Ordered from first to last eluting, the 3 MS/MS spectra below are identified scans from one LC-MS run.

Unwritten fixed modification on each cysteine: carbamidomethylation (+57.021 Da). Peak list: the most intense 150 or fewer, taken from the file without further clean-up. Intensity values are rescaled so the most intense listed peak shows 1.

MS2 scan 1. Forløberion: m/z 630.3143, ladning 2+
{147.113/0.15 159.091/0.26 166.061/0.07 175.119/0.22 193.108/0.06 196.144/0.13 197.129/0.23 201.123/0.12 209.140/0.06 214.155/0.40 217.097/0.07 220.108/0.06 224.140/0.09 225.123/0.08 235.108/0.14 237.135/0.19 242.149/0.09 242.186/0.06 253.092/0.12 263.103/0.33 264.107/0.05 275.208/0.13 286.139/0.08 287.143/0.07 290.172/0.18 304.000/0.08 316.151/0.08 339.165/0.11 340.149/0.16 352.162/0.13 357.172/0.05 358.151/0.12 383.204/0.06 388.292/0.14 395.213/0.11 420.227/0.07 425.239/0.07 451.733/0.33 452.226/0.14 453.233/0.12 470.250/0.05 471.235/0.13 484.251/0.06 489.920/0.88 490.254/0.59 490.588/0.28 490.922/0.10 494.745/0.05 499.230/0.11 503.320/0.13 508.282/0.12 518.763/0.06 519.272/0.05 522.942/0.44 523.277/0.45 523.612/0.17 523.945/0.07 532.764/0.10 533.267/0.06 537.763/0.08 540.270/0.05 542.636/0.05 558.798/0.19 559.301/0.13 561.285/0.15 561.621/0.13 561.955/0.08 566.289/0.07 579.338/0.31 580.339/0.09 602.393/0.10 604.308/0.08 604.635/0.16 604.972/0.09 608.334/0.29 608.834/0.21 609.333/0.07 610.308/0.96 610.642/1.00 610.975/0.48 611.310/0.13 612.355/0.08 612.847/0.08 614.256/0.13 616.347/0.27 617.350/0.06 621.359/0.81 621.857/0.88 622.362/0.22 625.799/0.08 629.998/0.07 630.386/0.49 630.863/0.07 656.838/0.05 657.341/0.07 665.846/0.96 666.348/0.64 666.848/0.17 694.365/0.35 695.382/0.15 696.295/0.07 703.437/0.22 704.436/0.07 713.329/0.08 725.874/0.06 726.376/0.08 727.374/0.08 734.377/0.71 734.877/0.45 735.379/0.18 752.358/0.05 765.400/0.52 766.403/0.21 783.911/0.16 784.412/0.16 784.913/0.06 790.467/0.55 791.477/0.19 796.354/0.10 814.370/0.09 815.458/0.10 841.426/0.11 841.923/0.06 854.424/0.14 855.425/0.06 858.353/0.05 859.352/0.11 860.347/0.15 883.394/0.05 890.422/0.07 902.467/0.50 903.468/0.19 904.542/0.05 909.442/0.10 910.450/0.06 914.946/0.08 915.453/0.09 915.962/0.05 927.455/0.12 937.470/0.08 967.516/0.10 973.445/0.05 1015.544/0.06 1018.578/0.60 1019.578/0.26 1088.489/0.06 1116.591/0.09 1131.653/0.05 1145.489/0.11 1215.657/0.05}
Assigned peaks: 902.467 -> y8, 616.347 -> y5, 159.091 -> Imm-W, 903.468 -> y8 M+1, 147.113 -> y1, 358.151 -> b3, 420.227 -> y3, 617.350 -> y5 M+1, 242.186 -> y2-H2O
Candidates:
- NGWSAQPVCIK: probable, 90%
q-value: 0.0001 | Precursor neutral mass: 1258.614 Da

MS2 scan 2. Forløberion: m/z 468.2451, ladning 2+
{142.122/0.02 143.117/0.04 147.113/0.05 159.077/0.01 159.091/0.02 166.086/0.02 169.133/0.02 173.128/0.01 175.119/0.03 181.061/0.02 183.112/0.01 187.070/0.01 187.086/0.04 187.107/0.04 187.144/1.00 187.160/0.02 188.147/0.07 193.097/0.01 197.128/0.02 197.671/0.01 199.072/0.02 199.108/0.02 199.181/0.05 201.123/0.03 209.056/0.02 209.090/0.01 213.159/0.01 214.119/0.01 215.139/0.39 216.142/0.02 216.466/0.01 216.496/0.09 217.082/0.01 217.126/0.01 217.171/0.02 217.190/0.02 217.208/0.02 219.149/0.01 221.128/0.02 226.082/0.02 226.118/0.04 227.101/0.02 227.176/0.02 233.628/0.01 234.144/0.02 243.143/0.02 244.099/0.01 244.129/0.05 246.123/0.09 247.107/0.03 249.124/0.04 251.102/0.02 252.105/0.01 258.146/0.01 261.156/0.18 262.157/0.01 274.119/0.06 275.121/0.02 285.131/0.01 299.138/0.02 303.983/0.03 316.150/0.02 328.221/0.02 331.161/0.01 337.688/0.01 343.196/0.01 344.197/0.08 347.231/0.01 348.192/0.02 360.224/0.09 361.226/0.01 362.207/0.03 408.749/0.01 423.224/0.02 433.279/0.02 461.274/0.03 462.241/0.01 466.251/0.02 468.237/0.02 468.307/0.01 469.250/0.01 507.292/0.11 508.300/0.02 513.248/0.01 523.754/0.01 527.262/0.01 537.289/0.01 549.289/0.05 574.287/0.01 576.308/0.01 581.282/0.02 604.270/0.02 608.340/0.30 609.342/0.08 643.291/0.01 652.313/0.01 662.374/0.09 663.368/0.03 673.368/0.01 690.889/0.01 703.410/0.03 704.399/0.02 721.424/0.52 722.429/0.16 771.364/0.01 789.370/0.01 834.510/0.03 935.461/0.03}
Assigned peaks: 662.374 -> y6, 246.123 -> a2, 274.119 -> b2, 147.113 -> y1, 549.289 -> y5, 234.144 -> y2, 159.091 -> Imm-W, 275.121 -> b2 M+1, 347.231 -> y3, 789.370 -> b7, 771.364 -> b7-H2O
Candidates:
- SWISDISK: probable, 90%
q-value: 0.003 | Taxon: Bos taurus | Precursor neutral mass: 934.476 Da

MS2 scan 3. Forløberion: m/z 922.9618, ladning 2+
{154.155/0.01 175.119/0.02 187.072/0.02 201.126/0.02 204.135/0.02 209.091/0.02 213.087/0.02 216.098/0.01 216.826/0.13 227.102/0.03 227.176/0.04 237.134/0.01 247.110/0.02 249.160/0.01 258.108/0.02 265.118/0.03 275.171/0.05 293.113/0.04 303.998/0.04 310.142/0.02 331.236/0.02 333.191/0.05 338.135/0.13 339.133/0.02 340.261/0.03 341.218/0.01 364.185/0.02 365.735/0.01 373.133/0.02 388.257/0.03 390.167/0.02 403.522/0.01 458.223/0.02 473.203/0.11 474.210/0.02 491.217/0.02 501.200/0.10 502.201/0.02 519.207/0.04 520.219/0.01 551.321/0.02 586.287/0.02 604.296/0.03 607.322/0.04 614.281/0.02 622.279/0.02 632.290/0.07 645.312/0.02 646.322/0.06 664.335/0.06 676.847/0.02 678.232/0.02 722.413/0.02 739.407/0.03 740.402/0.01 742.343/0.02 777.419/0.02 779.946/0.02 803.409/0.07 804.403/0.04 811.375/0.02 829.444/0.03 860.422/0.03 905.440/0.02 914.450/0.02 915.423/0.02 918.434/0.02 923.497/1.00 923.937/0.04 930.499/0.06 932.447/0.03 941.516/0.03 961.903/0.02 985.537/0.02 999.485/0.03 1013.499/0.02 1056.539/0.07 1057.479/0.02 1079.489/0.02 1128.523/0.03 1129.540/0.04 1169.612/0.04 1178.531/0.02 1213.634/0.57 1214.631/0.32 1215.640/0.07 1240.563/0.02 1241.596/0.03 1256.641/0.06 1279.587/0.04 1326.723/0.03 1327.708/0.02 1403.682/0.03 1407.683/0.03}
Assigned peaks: 1213.634 -> y12, 1214.631 -> y12 M+1, 338.135 -> b3-H2O, 501.200 -> b4-H2O, 1215.640 -> y12 M+2, 632.290 -> b5, 930.499 -> y10, 607.322 -> y12++, 519.207 -> b4, 1326.723 -> y13, 604.296 -> a5, 829.444 -> y9, 227.102 -> b2, 502.201 -> b4-H2O M+1, 390.167 -> int PEY, 491.217 -> a4, 915.423 -> b7, 914.450 -> precursor-NH3++, 209.091 -> b2-H2O, 614.281 -> b5-H2O, 175.119 -> y1
Candidates:
- EPEYIPWTATSGPAGIR: probable, 90%
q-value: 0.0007 | Taxon: Bos taurus | Precursor neutral mass: 1843.909 Da
Another precursor seems to contribute: GEADAM[Oxidation]SLDGGYLYIAGK, charge 2, m/z 923.93; its peaks: 187.072 -> b2, 204.135 -> y2, 258.108 -> b3, 275.171 -> y3, 373.133 -> b4, 388.257 -> y4, 551.321 -> y5, 1056.539 -> y10, 1169.612 -> y11, 1403.682 -> y13

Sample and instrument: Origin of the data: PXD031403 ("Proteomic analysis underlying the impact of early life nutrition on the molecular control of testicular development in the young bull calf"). Sample: Bos taurus. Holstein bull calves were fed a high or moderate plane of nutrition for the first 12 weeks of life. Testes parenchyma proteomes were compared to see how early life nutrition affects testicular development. Enzyme: trypsin. Fragmentation by HCD; spectra measured on Q Exactive.